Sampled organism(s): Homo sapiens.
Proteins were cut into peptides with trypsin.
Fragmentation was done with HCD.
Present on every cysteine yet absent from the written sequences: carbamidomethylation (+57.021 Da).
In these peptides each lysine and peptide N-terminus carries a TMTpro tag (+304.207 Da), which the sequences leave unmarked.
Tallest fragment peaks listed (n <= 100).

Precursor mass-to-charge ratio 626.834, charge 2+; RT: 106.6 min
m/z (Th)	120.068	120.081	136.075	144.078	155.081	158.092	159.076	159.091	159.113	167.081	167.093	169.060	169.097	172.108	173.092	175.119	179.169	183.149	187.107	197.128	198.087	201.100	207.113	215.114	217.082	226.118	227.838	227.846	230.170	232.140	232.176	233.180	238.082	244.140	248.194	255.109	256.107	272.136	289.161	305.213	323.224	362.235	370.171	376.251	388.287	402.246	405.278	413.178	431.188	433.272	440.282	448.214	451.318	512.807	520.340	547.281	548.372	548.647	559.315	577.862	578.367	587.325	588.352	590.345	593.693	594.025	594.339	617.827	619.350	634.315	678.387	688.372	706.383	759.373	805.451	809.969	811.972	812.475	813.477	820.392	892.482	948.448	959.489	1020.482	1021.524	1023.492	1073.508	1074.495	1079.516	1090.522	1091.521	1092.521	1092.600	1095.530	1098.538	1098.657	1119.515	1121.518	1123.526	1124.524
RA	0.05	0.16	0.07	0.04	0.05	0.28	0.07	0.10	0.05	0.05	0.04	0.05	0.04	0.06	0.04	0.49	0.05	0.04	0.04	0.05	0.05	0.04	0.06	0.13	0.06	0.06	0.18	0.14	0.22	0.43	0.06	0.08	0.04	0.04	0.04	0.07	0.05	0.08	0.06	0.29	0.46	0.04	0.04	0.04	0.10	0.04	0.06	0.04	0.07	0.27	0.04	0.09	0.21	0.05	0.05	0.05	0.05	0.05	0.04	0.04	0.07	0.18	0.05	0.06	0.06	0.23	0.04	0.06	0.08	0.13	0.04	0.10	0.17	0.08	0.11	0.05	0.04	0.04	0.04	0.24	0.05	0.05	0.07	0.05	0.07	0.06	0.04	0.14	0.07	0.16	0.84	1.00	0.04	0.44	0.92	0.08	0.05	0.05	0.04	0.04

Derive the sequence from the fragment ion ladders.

Precursor (2+) at m/z 626.834: neutral mass 1251.653 Da.

y series from the C-terminal end, starting value H2O + H+ (19.018):
y1 175.119: +156.101 = R
y2 232.140: +57.021 = G
y4 448.214: +216.074 = a gap consistent with D + T, or E + S
y5 547.281: +99.067 = V
y6 634.315: +87.034 = S
y7 820.392: +186.077 = W
Step from the last y ion to MH+: 432.27 = Q with the terminal +304.21

The b ions, taken from the N-terminus, build up from a proton (1.007):
b1 433.272: +432.265 = Q with the terminal +304.21
b2 619.350: +186.078 = W
b3 706.383: +87.033 = S
b4 805.451: +99.068 = V
b5 892.482: +87.031 = S
b6 1021.524: +129.042 = E
What remains between the final b ion and the whole peptide (MH+, less water)? 213.13 = a gap consistent with G + R, or N + V

The sequence assigned to this spectrum is QWSVSEGR, and its computed mass is 1251.653 Da.

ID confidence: secure
Fragment annotation:
175.119 → y1+
232.140 → y2+
448.214 → y4+
547.281 → y5+
634.315 → y6+
820.392 → y7+
433.272 → b1+
619.350 → b2+
706.383 → b3+
805.451 → b4+
892.482 → b5+
1021.524 → b6+
158.092 → y1-NH3+
215.114 → y2-NH3+
431.188 → y4-NH3+
688.372 → b3-H2O+
405.278 → a1+
678.387 → a3+
617.827 → precursor-H2O++
159.091 → Imm-W
305.213 → tag ion